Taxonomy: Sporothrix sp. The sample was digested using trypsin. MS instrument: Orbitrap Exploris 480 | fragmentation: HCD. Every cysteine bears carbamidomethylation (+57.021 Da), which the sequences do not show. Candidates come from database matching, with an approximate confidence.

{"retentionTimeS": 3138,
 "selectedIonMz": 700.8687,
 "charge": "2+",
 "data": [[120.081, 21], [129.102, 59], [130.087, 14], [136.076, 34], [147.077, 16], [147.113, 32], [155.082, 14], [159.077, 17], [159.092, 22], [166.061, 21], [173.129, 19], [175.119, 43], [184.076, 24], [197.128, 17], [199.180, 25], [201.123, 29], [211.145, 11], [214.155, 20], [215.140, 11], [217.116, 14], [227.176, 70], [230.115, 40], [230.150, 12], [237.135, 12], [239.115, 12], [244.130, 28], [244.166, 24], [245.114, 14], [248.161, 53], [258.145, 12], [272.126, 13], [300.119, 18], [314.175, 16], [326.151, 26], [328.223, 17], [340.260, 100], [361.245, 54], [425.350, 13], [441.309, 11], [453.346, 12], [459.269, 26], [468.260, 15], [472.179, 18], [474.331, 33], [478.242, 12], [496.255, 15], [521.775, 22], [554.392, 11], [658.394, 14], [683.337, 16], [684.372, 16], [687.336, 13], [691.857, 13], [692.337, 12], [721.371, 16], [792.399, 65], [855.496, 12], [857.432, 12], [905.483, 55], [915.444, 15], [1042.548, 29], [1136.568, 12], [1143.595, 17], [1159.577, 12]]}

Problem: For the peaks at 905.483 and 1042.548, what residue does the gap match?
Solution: The step is 137.065; histidine (H) has residue mass 137.059 and matches it.

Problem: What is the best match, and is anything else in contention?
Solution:
- SAVTHLAFDGAGVR: 99%

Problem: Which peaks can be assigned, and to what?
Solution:
792.40  y8
905.48  y9
175.12  y1
1042.55  y10
459.27  y5
521.78  y10^2
120.08  imm. F
1143.60  y11
159.08  b2
721.37  y7
468.26  a5
496.26  b5
691.86  prec-H2O^2
258.15  b3
478.24  b5-H2O
230.15  a3

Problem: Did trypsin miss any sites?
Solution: The peptide contains none.

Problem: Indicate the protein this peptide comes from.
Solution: Beta transducin (DIP2, A0ABP0DZ36, Sporothrix epigloea), residues 123 to 136.

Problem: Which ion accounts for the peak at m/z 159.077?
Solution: m/z 159.077 is labelled b2, which refers to the first 2 residues (SA), charge 1+.